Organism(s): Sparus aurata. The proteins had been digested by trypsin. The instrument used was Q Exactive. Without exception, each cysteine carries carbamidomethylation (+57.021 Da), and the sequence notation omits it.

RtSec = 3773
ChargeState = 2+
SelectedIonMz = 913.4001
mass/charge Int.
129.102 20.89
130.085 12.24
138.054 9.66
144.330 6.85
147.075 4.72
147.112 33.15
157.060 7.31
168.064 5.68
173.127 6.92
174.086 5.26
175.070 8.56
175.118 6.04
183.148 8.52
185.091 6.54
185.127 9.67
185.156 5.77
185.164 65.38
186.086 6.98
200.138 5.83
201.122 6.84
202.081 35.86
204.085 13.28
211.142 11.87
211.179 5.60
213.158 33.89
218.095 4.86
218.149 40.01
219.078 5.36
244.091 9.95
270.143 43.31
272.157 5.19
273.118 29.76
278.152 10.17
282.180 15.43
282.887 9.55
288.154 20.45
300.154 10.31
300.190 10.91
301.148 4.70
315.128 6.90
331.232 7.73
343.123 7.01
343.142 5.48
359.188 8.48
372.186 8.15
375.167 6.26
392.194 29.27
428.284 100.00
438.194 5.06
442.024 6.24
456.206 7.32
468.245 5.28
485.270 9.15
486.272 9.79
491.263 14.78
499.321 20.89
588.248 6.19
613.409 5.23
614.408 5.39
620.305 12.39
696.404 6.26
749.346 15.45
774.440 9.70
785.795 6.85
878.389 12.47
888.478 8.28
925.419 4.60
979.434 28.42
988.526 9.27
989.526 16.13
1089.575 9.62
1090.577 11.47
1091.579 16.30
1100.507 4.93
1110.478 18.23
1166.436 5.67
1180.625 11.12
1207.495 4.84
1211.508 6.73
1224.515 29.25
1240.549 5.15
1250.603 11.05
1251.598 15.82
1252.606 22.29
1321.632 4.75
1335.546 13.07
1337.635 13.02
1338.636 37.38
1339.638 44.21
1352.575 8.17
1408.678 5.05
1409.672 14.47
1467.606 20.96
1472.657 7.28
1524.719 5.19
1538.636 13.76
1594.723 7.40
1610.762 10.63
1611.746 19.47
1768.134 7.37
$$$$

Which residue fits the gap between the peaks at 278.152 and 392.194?
Measured gap 114.042 versus residue mass 114.043: a match to asparagine (N).

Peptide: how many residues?
Number of residues: 16.

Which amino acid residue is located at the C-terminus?
The residue is lysine (K).

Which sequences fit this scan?
SSLADQNMTEEEVNMK
Probability: 99%

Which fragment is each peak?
{"147.112": "y1", "278.152": "y2", "392.194": "y3", "491.263": "y4", "620.305": "y5", "749.346": "y6", "878.389": "y7", "979.434": "y8", "1110.478": "y9", "1224.515": "y10", "1352.575": "y11", "1467.606": "y12", "1538.636": "y13", "175.070": "b2", "288.154": "b3", "359.188": "b4", "129.102": "y1-H2O", "130.085": "y1-NH3", "375.167": "y3-NH3", "1207.495": "y10-NH3", "157.060": "b2-H2O", "270.143": "b3-H2O", "456.206": "b5-H2O", "147.075": "a2", "272.157": "internal SLA", "300.154": "internal LAD", "315.128": "internal ADQ"}

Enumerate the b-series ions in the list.
b2, b3 and b4.

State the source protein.
Dystonin (DST, A0A671WQE1), residues 768 to 783.

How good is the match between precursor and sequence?
Theory gives m/z 913.4008; the error is then -0.7 ppm.